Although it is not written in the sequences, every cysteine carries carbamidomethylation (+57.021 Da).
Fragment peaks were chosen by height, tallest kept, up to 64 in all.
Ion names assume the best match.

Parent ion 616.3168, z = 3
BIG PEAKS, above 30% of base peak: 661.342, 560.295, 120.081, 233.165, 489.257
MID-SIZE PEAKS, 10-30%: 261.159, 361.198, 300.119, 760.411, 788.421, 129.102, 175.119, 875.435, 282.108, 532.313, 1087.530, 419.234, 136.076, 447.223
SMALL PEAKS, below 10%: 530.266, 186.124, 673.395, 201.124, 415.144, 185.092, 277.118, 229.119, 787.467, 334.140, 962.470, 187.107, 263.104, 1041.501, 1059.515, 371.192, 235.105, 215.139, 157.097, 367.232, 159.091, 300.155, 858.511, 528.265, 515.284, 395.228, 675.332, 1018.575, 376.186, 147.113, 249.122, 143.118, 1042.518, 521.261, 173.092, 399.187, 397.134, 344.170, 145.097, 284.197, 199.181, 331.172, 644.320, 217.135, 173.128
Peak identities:
- 661.342: y5+
- 560.295: y4+
- 120.081: imm. F
- 233.165: a2+
- 489.257: y3+
- 261.159: b2+
- 361.198: y2+
- 300.119: int DPS
- 760.411: y6+
- 788.421: b7+
- 175.119: y1+
- 875.435: y7+
- 282.108: int DPS-H2O
- 1087.530: b10+
- 447.223: b4+
- 530.266: y9++
- 673.395: b6+
- 201.124: int VT
- 415.144: int DPSD
- 185.092: int PS
- 277.118: int FE
- 229.119: int LD
- 334.140: int FEG
- 962.470: y8+
- 1041.501: y9-H2O+
- 1059.515: y9+
- 157.097: int PS-CO
- 159.091: imm. W
- 300.155: int EGL
- 249.122: int FE-CO
- 521.261: y9-H2O++
- 173.092: int TA
- 399.187: int PSDV
- 344.170: y2-NH3+
- 145.097: int TA-CO
- 284.197: int GLL
- 331.172: y5++
- 644.320: y11++
- 173.128: int VT-CO
Assignment: IFEGLLDPSDVTAQWR
Conf.: 99%
Other candidates: none in contention
Chemical formula: C84H127N21O26; Bonds covered: 13 of 15; Protein's organism: Homo sapiens; Neutral mass: 1845.929 Da; Order not fixed by the main ion series: I1-F2, E3-G4

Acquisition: Organism: Homo sapiens. The peptide ions were fragmented by HCD.